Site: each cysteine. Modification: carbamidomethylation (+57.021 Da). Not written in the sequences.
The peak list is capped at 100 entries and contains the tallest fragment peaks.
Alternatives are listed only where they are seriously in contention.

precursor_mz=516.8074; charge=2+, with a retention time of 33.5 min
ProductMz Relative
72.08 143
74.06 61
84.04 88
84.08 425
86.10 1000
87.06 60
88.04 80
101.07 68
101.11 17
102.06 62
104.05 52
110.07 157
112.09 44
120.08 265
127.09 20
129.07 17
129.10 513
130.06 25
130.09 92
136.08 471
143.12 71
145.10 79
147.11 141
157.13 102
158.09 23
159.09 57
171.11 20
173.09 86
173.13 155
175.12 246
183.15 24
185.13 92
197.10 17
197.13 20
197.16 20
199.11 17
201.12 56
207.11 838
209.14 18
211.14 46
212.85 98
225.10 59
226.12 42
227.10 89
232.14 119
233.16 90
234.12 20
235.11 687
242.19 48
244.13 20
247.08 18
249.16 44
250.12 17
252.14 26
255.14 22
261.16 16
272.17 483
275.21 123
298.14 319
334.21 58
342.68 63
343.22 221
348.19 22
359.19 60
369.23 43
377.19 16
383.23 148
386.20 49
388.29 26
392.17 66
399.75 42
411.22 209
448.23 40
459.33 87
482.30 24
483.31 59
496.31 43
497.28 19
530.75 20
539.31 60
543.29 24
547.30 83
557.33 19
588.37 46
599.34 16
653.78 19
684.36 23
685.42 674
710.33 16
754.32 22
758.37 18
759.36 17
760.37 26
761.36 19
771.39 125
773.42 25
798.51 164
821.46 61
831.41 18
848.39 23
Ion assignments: 84.04 [imm E-H2O], 84.08 [imm K-NH3], 86.10 [imm L/I], 101.11 [imm K], 102.06 [imm E], 129.10 [y1-H2O], 130.09 [y1-NH3], 136.08 [imm Y], 147.11 [y1], 157.13 [internal-AI-CO], 183.15 [internal-LP-CO], 185.13 [internal-AI], 199.11 [internal-PE-CO], 207.11 [a2], 211.14 [internal-LP], 227.10 [internal-PE], 235.11 [b2], 242.19 [internal-IK], 275.21 [y2], 298.14 [internal-PEA], 334.21 [y6-H2O++], 343.22 [y6++], 348.19 [b3], 388.29 [y3], 399.75 [y7++], 411.22 [internal-LPEA], 459.33 [y4], 539.31 [internal-PEAIK], 588.37 [y5], 685.42 [y6], 798.51 [y7]
Proposed peptide: AYLPEAIKK
Certainty: 99%
Other contenders: none in contention
Modifications: none | Chemical formula: C49H81N11O13 | Monoisotopic mass: 1031.6015 Da | Precursor mass error: -1.2 ppm | Cleavages seen: 7 of 8 | Source protein: Signal peptidase complex subunit 1 (DPMN_119604, A0A9D4JS31) | Protein positions: 5-13 | Taxon: Dreissena polymorpha | Stretches of unproven order: A1-Y2

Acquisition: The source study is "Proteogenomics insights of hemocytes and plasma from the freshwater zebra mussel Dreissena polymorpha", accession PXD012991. Material from Dreissena polymorpha was analysed. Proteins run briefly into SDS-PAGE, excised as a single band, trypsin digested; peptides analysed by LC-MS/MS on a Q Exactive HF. The protease here was trypsin.